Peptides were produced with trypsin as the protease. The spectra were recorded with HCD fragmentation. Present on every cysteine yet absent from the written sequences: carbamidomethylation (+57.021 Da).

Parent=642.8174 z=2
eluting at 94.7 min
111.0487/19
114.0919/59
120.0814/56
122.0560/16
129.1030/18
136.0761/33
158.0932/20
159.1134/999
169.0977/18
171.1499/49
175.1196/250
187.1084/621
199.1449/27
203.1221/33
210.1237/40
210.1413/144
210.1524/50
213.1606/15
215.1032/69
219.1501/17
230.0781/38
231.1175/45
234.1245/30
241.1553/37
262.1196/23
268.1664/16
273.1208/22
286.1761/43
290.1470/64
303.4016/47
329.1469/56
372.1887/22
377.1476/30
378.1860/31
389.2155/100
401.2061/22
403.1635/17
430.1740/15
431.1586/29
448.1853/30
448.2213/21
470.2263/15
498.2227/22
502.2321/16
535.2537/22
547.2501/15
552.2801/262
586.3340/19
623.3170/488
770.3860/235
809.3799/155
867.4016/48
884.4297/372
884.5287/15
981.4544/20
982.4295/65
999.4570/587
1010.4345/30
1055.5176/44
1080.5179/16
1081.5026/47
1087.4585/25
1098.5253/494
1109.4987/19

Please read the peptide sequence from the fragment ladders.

Precursor at m/z 642.8174 and 2+, hence neutral mass 1283.620 Da.

y ladder, starting at 19.018 for water plus a proton, read from the C-terminus:
y1 175.1196: +156.1018 = R
y2 290.1470: +115.0274 = D
y3 389.2155: +99.0685 = V
y4 552.2801: +163.0646 = Y
y5 623.3170: +71.0369 = A
y6 770.3860: +147.0690 = F
y7 884.4297: +114.0437 = N
y8 999.4570: +115.0273 = D
y9 1098.5253: +99.0683 = V
From the last y ion to the whole peptide (MH+): 186.10 = a gap, perhaps S + V

b ladder as read from the N-terminus, with a proton (1.007) as the base:
b2 187.1084: +186.1011 = a gap, perhaps S + V
b3 286.1761: +99.0677 = V
b4 401.2061: +115.0300 = D

Result: <gap 186.1011>VDNFAYVDR, incomplete where a mass is shown.

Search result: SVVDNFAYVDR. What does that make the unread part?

186.1011 = SV (calculated 186.100)
Its calculated mass is 1283.615 Da, and the precursor gives 1283.620.

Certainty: almost certain, 99%
Matched peaks: imm(F) at 120.0814; imm(Y) at 136.0761; y1-17 at 158.0932; a2 at 159.1134; b2-18 at 169.0977; internal VV-28 at 171.1499; y1 at 175.1196; b2 at 187.1084; internal VV at 199.1449; internal VD at 215.1032; internal DN at 230.0781; internal NF-28 at 234.1245; internal NF at 262.1196; b3-18 at 268.1664; y2-17 at 273.1208; b3 at 286.1761; y2 at 290.1470; internal VDN at 329.1469; y3-17 at 372.1887; internal DNF at 377.1476; y3 at 389.2155; b4 at 401.2061; internal DNFA at 448.1853; b5-17 at 498.2227; y4-17 at 535.2537; y4 at 552.2801; y5 at 623.3170; y6 at 770.3860; y7-17 at 867.4016; y7 at 884.4297; y8-18 at 981.4544; y8-17 at 982.4295; y8 at 999.4570; y9-18 at 1080.5179; y9-17 at 1081.5026; y9 at 1098.5253